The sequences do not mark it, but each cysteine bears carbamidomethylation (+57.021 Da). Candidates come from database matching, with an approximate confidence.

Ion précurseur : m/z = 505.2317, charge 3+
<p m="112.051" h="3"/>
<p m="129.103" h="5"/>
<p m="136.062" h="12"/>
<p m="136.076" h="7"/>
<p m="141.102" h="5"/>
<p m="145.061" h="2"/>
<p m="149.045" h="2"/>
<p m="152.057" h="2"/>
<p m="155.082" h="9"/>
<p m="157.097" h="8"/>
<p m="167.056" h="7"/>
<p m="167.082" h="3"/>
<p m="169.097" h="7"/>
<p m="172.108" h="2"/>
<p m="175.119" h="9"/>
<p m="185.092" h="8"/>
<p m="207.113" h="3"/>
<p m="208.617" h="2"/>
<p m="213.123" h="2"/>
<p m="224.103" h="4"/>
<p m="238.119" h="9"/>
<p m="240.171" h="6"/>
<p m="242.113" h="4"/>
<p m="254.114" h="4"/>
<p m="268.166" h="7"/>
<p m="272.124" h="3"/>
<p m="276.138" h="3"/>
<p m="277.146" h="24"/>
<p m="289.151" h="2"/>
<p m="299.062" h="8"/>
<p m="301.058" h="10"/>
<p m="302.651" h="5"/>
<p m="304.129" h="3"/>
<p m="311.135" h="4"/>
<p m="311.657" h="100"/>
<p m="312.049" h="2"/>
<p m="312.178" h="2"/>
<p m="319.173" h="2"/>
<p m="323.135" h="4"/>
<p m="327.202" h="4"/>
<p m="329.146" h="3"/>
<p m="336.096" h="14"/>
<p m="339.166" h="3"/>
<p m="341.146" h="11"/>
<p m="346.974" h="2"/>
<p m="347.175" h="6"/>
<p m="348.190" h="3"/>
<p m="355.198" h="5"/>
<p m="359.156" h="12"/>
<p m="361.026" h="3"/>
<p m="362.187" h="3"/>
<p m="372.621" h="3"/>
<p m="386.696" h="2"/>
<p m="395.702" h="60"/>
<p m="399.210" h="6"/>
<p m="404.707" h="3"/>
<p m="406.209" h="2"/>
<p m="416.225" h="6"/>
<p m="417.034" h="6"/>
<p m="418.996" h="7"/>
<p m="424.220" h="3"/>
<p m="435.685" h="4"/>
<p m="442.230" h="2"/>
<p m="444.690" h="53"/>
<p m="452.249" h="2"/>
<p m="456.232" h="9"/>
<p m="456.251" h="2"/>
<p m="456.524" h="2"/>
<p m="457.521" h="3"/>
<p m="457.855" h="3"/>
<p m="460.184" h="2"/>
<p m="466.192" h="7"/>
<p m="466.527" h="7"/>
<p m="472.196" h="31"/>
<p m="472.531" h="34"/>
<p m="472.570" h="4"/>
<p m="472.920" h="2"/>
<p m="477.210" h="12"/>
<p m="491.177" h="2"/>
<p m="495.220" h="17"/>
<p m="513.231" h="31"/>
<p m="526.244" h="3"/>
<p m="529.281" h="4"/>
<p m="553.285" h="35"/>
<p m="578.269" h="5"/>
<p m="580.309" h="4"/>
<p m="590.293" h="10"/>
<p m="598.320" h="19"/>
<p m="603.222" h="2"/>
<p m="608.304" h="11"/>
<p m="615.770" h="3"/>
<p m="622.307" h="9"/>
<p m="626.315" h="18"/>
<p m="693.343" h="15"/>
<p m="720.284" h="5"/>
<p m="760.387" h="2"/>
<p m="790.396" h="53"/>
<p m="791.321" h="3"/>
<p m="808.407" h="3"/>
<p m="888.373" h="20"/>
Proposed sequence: PSSSPGIPAS(+79.97)PGSHR (99%)
Modified residues: phosphorylation on S10
Chemical formula: C60H97N20O24P
Calculated mass: 1512.6722 Da
Precursor mass error: +0.7 ppm
Intensity explained: 68%
Cleavages seen: 12 of 14
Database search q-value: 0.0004
Protein match: Growth arrest-specific protein 7 (GAS7, O60861)
Location: 108-122
Observed mass: 1512.673 Da
Residues the ladder does not order: P1-S2, P5-G6
What each peak is:
ion	m/z
y1+	175.119
y2+	312.178
y3+	399.210
y4+	456.232
y5+	553.285
y5++	277.146
y6+	720.284
y7+	791.321
y8+	888.373
y8++	444.690
y11++	578.269
b2+	185.092
b3+	272.124
b4+	359.156
b6+	513.231
b7+	626.315
y6-H3PO4+	622.307
y6-H3PO4++	311.657
y7-H3PO4+	693.343
y7-H3PO4++	347.175
y8-H3PO4+	790.396
y8-H3PO4++	395.702
y8-H2O++	435.685
y11-H3PO4++	529.281
b2-H2O+	167.082
b3-H2O+	254.114
b4-H2O+	341.146
b6-H2O+	495.220
b7-H2O+	608.304
a2+	157.097
a7+	598.320
parent-H3PO4+++	472.570
int(PA-CO)	141.102
int(GS)	145.061
int(PG)	155.082
int(PA)	169.097
int(SPG-H2O)	224.103
int(SPG)	242.113
int(PGI)	268.166
int(SSPG)	329.146
int(PAS(+79.97))	336.096
int(SPGI)	355.198

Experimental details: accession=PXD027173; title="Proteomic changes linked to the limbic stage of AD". This one is from Homo sapiens. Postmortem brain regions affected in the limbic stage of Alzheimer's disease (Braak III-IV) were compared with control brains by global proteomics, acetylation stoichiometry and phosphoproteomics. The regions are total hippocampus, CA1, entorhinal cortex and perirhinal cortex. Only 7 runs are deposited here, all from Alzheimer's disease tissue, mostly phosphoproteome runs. Experimental condition: material: brain tissue, entorhinal cortex; clinical group: Alzheimer's disease (Braak stage III-IV); extract: Fe(III)-IMAC phosphopeptide enrichment. Protein digestion was performed with trypsin. For these measurements the instrument was Q Exactive HF and fragmentation was done by HCD.